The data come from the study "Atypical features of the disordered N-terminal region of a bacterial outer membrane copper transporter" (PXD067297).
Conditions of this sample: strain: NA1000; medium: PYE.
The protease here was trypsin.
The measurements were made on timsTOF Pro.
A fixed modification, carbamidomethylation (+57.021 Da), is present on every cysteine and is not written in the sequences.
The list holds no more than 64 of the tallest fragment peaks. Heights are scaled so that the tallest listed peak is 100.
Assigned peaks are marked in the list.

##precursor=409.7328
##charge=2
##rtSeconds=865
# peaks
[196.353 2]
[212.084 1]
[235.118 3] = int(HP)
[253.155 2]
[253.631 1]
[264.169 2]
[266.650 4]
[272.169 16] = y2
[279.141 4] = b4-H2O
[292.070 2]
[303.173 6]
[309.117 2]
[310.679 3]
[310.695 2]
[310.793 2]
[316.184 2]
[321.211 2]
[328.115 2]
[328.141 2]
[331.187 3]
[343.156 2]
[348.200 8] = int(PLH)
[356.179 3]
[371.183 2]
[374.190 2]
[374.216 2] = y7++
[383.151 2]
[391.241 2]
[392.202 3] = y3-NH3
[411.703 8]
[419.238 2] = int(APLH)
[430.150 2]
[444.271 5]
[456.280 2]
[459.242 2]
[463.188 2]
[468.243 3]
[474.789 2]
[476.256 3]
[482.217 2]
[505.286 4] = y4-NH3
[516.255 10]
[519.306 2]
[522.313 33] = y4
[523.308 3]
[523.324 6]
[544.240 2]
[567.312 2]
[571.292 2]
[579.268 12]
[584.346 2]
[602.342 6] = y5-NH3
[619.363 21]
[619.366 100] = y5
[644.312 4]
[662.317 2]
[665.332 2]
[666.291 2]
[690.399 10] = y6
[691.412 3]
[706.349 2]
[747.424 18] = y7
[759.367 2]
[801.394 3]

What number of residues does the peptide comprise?
It has 8 residues.

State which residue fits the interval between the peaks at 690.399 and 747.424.
The gap amounts to 57.025; the matching residue is glycine (G) at residue mass 57.021.

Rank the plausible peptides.
AGAPLHPR, 0.99

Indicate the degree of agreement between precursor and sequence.
Computed m/z 409.7352, giving -5.9 ppm error.

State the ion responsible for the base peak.
The ion y5 gives the peak at m/z 619.366; it corresponds to the last 5 residues (PLHPR), charge 1+.